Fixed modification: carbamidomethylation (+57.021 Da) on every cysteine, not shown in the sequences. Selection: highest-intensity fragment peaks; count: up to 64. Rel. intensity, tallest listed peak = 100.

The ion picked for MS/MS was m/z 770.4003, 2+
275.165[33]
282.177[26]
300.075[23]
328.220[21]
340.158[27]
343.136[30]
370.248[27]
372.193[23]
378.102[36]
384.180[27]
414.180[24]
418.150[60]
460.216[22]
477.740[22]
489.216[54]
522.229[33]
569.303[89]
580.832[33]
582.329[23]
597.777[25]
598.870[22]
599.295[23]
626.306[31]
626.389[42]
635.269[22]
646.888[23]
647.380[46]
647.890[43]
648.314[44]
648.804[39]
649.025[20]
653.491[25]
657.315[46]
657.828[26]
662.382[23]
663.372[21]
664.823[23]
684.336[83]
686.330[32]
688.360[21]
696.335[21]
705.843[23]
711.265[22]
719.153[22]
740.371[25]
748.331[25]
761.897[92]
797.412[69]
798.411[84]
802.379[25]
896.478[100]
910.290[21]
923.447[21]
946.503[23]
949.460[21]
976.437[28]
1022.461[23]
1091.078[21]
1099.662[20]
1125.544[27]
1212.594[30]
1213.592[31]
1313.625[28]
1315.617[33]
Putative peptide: LLTSNDVIDFFQK
Confidence in the match: very strong, 99%
Lower-ranked matches: none found
Modified residues: none
Chemical formula: C71H110N16O22
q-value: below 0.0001
Neutral mass: 1538.786 Da
Marked peaks:
y2+	275.165
b3+	328.220
internal-TSND	418.150
y4+	569.303
b6-H2O+	626.306
y11-H2O++	648.314
y11-NH3++	648.804
y11++	657.315
y6+	797.412
y7+	896.478
y9+	1125.544
y11+	1313.625

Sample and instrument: Recorded for this sample: organism: Macaca fascicularis; material: sperm. The peptides come from proteins digested with trypsin. Spectrometer: timsTOF Pro.